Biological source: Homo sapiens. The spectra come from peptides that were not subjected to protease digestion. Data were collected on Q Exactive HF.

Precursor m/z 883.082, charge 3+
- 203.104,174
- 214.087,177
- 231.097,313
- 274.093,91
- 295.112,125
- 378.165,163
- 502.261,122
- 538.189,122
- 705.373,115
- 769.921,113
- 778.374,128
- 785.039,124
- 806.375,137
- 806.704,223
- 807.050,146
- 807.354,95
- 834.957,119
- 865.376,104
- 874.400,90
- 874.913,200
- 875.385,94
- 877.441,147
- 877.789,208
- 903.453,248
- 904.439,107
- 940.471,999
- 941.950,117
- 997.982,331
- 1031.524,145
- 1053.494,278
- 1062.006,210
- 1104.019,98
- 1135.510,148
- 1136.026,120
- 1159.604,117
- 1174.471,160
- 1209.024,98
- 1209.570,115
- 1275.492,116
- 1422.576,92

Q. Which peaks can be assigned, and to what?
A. 203.10 = y3(2+), 231.10 = b2, 295.11 = int(FM[Oxidation]), 378.17 = b3, 502.26 = y4, 538.19 = int(FM[Oxidation]QD), 705.37 = y12(2+), 769.92 = y13(2+), 806.38 = y20(3+), 806.70 = y20(3+) iso1, 807.05 = y20(3+) iso2, 903.45 = y8, 940.47 = y16(2+), 997.98 = y17(2+), 1031.52 = y9, 1053.49 = y18-NH3(2+), 1062.01 = y18(2+), 1135.51 = y19(2+), 1136.03 = y19(2+) iso1, 1159.60 = y10, 1209.02 = y20(2+)

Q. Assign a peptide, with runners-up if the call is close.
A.
1. TEFM[Oxidation]QDPDEEHLKKSSQVPRTE (99%)